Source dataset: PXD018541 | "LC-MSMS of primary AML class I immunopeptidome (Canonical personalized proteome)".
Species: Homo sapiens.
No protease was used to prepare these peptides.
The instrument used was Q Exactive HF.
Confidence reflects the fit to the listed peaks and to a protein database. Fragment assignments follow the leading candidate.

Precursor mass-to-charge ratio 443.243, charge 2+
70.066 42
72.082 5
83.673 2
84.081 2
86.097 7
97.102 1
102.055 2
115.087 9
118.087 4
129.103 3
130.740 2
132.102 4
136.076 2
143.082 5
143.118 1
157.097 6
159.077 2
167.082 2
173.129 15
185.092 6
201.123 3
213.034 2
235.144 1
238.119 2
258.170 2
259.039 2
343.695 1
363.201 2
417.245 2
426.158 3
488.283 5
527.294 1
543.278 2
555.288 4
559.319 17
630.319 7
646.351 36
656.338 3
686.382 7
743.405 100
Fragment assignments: imm P at 70.066, imm L/I at 86.097, imm E at 102.055, a2 at 115.087, y1 at 132.102, b2 at 143.082, int. PS-CO at 157.097, int. SA at 159.077, int. PS-H2O at 167.082, int. PS at 185.092, y7-H2O^2 at 363.201, y3 at 417.245, y4 at 488.283, y5 at 559.319, y6 at 646.351, y7 at 743.405
Leading candidate: AAPSAAREL
Certainty: 99%
Alternative assignments: none found
Formula: C37H64N12O13 | Calculated monoisotopic mass: 884.4716 Da | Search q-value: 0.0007 | Protein match: CST complex subunit STN1 (STN1, Q9H668) | Position in protein: 99-107 | Species: Homo sapiens | Measured neutral mass: 884.471 Da | Order taken from the database: R7-E8